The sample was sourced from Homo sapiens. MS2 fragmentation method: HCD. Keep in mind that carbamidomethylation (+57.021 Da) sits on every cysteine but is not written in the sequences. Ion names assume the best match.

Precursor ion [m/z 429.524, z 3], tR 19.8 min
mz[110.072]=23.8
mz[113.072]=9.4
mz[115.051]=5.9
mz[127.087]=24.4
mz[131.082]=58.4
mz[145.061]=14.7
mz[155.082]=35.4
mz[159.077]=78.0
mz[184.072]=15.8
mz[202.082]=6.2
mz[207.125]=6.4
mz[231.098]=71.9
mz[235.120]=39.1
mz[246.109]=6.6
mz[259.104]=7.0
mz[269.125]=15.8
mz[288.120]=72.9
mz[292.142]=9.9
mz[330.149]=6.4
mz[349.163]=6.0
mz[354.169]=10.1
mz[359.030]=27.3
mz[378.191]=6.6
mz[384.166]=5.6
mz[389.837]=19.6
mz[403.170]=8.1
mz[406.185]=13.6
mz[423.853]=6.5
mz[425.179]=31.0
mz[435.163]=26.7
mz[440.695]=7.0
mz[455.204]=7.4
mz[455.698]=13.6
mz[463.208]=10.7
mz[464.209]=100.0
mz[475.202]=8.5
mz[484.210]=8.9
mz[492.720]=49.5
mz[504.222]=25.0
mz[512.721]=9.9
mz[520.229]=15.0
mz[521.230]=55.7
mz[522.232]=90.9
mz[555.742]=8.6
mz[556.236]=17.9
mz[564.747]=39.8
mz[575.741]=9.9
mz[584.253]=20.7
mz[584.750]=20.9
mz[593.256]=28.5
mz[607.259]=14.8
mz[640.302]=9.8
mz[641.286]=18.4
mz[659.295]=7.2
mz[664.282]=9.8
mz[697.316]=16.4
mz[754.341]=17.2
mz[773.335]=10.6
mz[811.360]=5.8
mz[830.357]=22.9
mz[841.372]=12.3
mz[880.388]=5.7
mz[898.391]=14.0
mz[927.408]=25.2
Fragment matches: 231.098 [y2 +PD] | 288.120 [y3 +G] | 425.179 [y4 +H] | 522.232 [y5 +P] | 659.295 [y6 +H] | 330.149 [y6++] | 773.335 [y7 +N] | 830.357 [y8 +G] | 927.408 [y9 +P] | 464.209 [y9++] | 492.720 [y10++ +G] | 521.230 [y11++ +G] | 564.747 [y12++ +S] | 593.256 [y13++ +G] | 159.077 [b2 +TG] | 246.109 [b3 +S] | 504.222 [y5-H2O] | 641.286 [y6-H2O] | 455.204 [y9-H2O++] | 455.698 [y9-NH3++] | 484.210 [y10-NH3++] | 512.721 [y11-NH3++] | 555.742 [y12-H2O++] | 556.236 [y12-NH3++] | 584.253 [y13-H2O++] | 131.082 [a2] | 115.051 [GG internal] | 127.087 [GP-CO internal] | 145.061 [GS internal] | 155.082 [GP internal] | 184.072 [GSG-H2O internal] | 202.082 [GSG internal] | 207.125 [HP-CO internal] | 235.120 [HP internal] | 259.104 [GSGG internal] | 269.125 [PGN internal] | 292.142 [PHG internal] | 349.163 [NHP internal] | 406.185 [PGNH internal] | 110.072 [immonium H] | 584.750 [y13-H2O++ isotope]
Ranked matches:
* TGSGGPGNHPHGPD (prob. 0.99)
Mods: none; Chemical formula: C52H75N19O20; Protein: Fermitin family homolog 3 (FERMT3, Q86UX7); Protein positions: 482-495; Taxon: Homo sapiens; Order not shown by the fragments: P13-D14